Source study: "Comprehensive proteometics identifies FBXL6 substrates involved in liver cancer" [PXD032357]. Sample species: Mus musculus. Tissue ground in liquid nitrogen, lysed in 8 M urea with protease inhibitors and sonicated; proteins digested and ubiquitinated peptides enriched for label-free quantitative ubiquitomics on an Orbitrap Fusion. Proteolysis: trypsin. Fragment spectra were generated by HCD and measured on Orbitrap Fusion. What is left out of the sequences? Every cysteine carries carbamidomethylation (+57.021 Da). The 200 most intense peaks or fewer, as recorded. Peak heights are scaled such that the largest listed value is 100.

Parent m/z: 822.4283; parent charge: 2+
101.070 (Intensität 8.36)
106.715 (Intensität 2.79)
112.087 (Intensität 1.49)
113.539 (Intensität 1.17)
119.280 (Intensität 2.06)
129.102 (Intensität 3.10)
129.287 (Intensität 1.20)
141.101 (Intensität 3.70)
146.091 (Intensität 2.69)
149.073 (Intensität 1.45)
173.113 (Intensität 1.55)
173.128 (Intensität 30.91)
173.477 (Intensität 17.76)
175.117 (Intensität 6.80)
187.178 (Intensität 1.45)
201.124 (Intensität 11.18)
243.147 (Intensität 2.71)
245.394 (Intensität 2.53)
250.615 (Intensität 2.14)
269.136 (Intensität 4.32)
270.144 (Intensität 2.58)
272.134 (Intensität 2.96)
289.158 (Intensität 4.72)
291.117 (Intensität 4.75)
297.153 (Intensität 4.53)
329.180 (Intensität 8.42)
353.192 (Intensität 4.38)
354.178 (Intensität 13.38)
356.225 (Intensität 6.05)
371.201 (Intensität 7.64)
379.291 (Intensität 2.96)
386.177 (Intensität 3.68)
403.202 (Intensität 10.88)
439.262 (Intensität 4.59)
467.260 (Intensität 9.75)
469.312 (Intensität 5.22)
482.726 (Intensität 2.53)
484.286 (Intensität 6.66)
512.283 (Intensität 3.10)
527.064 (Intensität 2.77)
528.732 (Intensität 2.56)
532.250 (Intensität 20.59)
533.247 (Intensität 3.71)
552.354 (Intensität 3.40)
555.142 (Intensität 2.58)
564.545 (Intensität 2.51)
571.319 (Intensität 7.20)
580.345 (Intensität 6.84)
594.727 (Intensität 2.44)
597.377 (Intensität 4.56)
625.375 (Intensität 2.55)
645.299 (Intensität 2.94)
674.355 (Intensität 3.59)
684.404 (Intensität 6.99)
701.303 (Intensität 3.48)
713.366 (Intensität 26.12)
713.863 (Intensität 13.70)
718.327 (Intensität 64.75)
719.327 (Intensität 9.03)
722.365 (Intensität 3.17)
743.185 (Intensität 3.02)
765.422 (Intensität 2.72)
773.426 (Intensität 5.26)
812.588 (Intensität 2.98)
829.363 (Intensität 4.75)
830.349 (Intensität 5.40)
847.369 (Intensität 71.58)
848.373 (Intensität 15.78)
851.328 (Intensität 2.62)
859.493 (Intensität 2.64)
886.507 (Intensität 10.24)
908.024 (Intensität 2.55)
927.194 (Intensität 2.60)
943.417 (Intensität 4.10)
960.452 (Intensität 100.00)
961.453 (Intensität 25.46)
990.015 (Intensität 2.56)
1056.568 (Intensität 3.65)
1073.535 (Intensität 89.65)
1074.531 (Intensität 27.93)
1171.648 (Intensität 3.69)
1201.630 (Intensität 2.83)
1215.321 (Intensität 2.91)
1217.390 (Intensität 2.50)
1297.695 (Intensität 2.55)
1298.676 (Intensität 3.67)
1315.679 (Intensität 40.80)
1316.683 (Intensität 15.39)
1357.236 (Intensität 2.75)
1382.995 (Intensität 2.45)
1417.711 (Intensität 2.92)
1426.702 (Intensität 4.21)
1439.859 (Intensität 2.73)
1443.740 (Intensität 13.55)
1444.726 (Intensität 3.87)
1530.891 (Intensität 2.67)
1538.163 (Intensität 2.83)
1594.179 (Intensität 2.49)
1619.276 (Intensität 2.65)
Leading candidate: SIQK[+114.0429]LLEWENNR (confidence 99%)
Modified residues: a diglycine remnant of ubiquitin on K4
Precursor error: -0.4 ppm
Explained intensity: 74%
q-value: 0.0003
Protein's organism: Mus musculus
Precursor neutral mass: 1642.842 Da
Assignments: 960.452 y7, 1073.535 y8, 847.369 y6, 718.327 y5, 1315.679 y9, 173.128 a2, 1074.531 y8 isotope, 713.366 y10-H2O²⁺, 961.453 y7 isotope, 532.250 y4, 848.373 y6 isotope, 1316.683 y9 isotope, 713.863 y10-H2O²⁺ isotope, 1443.740 y10, 201.124 b2, 403.202 y3, 719.327 y5 isotope, 329.180 b3, 101.070 immonium Q, 371.201 internal-QK[+114.0429], 571.319 b4, 684.404 b5, 175.117 y1, 484.286 internal-IQK[+114.0429], 830.349 y6-NH3, 469.312 internal-K[+114.0429]LL, 829.363 y6-H2O, 289.158 y2, 1426.702 y10-NH3, 943.417 y7-NH3, 386.177 y3-NH3, 701.303 y5-NH3, 722.365 y10²⁺, 272.134 y2-NH3, 112.087 immonium R-NH3